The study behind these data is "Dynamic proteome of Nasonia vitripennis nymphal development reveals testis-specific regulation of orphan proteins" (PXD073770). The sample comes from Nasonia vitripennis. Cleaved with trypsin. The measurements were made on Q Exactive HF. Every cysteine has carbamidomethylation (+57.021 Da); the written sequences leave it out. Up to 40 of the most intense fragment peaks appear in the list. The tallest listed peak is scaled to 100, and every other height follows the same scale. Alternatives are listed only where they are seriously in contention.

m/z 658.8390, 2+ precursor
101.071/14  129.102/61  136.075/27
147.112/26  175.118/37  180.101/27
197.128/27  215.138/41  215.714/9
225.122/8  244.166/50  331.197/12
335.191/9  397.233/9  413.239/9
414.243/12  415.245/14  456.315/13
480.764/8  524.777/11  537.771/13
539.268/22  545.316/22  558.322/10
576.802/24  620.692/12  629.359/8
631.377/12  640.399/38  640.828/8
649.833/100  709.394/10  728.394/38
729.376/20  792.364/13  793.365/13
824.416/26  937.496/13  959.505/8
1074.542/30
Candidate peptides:
#1 EIDSDKAVQSPK, high, 99%
Modifications: none | Chemical formula: C55H93N15O22 | Calculated mass: 1315.6620 Da | Bonds covered: 7 of 11 | From protein: CS domain-containing protein (100114871, A0A7M7QHC0) | Protein's organism: Nasonia vitripennis | Residues the ladder does not order: E1-I2, S4-K6, V8-Q9
Peak labels:
101.071	Q immonium
129.102	y1-H2O
147.112	y1
215.138	a2
225.122	b2-H2O
244.166	y2
331.197	y3
537.771	y10²⁺
558.322	y5
629.359	y6
649.833	p-H2O²⁺
959.505	y9
1074.542	y10